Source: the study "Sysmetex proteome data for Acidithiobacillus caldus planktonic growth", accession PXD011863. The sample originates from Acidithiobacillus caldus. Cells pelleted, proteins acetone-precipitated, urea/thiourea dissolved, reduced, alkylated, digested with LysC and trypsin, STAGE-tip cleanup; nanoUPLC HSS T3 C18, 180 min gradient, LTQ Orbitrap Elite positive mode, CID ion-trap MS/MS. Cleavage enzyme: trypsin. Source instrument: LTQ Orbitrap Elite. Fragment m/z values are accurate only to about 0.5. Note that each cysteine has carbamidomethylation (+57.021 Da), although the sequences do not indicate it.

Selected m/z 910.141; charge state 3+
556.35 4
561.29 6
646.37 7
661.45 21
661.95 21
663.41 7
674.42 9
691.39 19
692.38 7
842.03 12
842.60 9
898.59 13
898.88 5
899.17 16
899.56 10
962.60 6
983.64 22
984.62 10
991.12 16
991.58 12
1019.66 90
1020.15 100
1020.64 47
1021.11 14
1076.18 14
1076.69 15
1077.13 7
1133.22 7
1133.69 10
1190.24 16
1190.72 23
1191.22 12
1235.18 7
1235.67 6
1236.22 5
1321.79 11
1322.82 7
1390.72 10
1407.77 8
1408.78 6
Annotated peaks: y10 at 983.64, y13 +PLQ at 1321.79, y16^2 +DFV at 842.03, y17^2 +I at 898.59, y18^2 +Q at 962.60, y19^2 +G at 991.12, y20^2 +G at 1019.66, y21^2 +I at 1076.18, y22^2 +N at 1133.22, y23^2 +N at 1190.24, b5 at 691.39, b12 at 1407.77, b23^2 at 1235.18, b4-17 at 561.29, b12-17 at 1390.72, a5 at 663.41, y13^2 or y19^3 at 661.45, b5-17 or y20-18^3 at 674.42, b5+i at 692.38, y10+i at 984.62, y13+i at 1322.82, b12+i at 1408.78
First choice: WYNNIGGQIDFVPLQPTAKPGGDIK
How sure: firm, 99%
Modified residues: none; Formula: C126H190N32O36; Calculated monoisotopic mass: 2727.4021 Da; Bonds covered: 11 of 24; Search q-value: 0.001; Residues the ladder does not order: W1-Y2, D10-V12, P13-Q15, P16-D23, I24-K25